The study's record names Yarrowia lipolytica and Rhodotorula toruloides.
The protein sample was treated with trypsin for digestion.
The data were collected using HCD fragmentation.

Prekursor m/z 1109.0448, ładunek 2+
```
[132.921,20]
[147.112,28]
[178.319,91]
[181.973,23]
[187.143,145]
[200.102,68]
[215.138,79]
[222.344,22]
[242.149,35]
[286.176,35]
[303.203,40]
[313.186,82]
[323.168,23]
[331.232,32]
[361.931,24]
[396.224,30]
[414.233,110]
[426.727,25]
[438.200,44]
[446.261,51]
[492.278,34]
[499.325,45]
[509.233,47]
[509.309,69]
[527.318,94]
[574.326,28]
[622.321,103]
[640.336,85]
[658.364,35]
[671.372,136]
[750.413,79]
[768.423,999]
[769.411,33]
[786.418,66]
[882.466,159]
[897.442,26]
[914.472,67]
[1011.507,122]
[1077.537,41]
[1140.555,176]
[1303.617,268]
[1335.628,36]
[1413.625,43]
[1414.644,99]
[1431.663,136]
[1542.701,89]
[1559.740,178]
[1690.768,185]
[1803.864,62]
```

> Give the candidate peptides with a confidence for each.
#1 TIAQLMQQYEENPPQDAIK [very strong]

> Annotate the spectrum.
147.112 -> y1 | 331.232 -> y3 | 446.261 -> y4 | 574.326 -> y5 | 671.372 -> y6 | 768.423 -> y7 | 882.466 -> y8 | 1011.507 -> y9 | 1140.555 -> y10 | 1303.617 -> y11 | 1431.663 -> y12 | 1559.740 -> y13 | 1690.768 -> y14 | 1803.864 -> y15 | 215.138 -> b2 | 286.176 -> b3 | 414.233 -> b4 | 527.318 -> b5 | 658.364 -> b6 | 786.418 -> b7 | 914.472 -> b8 | 1077.537 -> b9 | 1335.628 -> b11 | 750.413 -> y7-H2O | 1414.644 -> y12-NH3 | 1542.701 -> y13-NH3 | 396.224 -> b4-H2O | 509.309 -> b5-H2O | 640.336 -> b6-H2O | 897.442 -> b8-NH3 | 187.143 -> a2 | 499.325 -> a5 | 200.102 -> int AQ | 242.149 -> int QL | 313.186 -> int IAQ | 323.168 -> int PPQ | 438.200 -> int ENPP | 509.233 -> int PPQDA | 622.321 -> int PPQDAI

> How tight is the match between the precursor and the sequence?
m/z calculated: 1109.0464. Resulting error: -1.5 ppm.

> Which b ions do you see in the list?
b2, b3, b4, b5, b6, b7, b8, b9 and b11.